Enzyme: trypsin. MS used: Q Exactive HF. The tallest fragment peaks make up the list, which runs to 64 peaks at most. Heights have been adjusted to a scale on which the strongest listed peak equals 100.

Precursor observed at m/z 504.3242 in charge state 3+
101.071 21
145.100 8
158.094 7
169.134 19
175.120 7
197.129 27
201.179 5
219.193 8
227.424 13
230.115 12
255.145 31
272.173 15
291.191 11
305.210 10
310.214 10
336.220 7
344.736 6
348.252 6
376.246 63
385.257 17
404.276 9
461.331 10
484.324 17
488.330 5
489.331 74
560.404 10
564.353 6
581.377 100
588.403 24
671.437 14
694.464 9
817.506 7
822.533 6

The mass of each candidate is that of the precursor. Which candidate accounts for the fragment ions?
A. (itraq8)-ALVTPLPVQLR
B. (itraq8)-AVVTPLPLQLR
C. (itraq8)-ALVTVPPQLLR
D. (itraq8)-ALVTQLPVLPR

(itraq8)-ALVTQLPVLPR, labeled D.

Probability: 0.99
Fragment ions: Imm-Q at 101.07; y1-NH3 at 158.09; int. PV-CO at 169.13; y1 at 175.12; int. PV at 197.13; int. TQ at 230.12; y2-NH3 at 255.15; y2 at 272.17; y5 2+ at 291.19; int. LPV at 310.21; a1 at 348.25; b1 at 376.25; y3 at 385.26; a2 at 461.33; y4 at 484.32; b2 at 489.33; a3 at 560.40; y5-NH3 at 564.35; y5 at 581.38; b3 at 588.40; b4-H2O at 671.44; y6 at 694.46; b5 at 817.51; y7 at 822.53